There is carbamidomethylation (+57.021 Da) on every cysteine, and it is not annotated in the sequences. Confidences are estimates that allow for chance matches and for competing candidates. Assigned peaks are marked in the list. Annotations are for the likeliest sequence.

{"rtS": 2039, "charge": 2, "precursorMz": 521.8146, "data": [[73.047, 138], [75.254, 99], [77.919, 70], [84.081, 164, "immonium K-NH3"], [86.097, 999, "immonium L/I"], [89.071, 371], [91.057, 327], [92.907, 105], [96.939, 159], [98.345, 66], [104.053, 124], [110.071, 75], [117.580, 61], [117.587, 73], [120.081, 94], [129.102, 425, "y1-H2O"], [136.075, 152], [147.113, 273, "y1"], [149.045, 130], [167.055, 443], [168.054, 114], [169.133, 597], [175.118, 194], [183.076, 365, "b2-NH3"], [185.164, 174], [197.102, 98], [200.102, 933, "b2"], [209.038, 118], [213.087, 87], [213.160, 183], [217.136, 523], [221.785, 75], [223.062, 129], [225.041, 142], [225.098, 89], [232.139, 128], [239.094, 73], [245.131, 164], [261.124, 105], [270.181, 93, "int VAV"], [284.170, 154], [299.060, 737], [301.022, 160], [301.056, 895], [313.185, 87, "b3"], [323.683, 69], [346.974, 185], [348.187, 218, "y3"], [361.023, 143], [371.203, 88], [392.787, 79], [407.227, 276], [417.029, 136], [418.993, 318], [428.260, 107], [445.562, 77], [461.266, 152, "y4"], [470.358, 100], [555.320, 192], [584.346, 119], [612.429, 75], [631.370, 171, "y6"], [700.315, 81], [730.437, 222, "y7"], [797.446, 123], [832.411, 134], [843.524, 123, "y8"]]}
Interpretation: AQIVAVISNK
Match confidence: confident
Mods: none
Calculated monoisotopic mass: 1041.6182 Da
Error: -3.4 ppm
Cleavages seen: 6 of 9
Source protein: Phosphoribosylglycinamide formyltransferase (purN, A0A0K2G999)
Species: Nitrospira moscoviensis
Residues whose order the peaks leave open: A1-Q2, A5-V6, S8-N9

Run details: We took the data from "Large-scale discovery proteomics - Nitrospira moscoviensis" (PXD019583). Sample from Nitrospira moscoviensis. Soluble proteins: bead/sonication lysis, TCA precipitation, urea, DTT/IAM, trypsin, high pH RP fractionation (8 fractions). Membranes: French press, ultracentrifugation, DDM solubilisation, LysC/trypsin/chymotrypsin digests, Oasis HLB. Nano-LC DDA on Q Exactive Plus, duplicate injections. Conditions of this sample: run type: fraction series; strain: M-1; genome: NZ_CP011801.1; material: cells; medium: NOB mineral salts medium with nitrite; setting: membrane bioreactor, steady state; extract: soluble protein fraction, high pH reversed-phase fractionated; fraction: high pH fraction 8. Proteins were digested with trypsin.